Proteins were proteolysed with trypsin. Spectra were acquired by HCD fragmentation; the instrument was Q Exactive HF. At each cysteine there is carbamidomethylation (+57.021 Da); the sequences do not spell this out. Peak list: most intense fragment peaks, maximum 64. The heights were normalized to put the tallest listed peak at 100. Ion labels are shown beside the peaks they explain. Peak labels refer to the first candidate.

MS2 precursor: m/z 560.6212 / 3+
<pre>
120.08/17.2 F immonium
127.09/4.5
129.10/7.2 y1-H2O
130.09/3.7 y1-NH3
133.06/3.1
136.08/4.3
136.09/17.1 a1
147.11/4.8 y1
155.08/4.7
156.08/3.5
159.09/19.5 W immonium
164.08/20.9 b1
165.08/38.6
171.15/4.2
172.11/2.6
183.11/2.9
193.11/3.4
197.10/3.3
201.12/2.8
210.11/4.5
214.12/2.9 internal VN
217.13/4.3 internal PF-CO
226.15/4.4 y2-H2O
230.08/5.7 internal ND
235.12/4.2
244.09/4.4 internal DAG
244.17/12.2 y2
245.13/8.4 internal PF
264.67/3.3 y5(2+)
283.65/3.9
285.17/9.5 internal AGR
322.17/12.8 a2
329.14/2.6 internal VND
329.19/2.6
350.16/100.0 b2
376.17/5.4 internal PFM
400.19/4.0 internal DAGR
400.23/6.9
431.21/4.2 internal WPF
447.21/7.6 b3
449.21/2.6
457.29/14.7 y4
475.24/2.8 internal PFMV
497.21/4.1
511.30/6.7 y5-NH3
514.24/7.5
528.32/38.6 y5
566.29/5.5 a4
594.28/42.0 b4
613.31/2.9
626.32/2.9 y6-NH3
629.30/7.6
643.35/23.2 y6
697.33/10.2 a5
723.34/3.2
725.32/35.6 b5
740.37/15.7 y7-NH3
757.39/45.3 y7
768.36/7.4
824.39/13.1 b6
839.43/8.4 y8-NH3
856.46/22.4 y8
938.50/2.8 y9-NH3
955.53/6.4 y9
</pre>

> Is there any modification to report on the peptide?
Yes, an acetaldehyde adduct on the N-terminus.

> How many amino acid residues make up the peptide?
14 amino acid residues.

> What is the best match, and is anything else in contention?
1. [Delta:H(2)C(2)]-HWPFMVVNDAGRPK: probable, 90%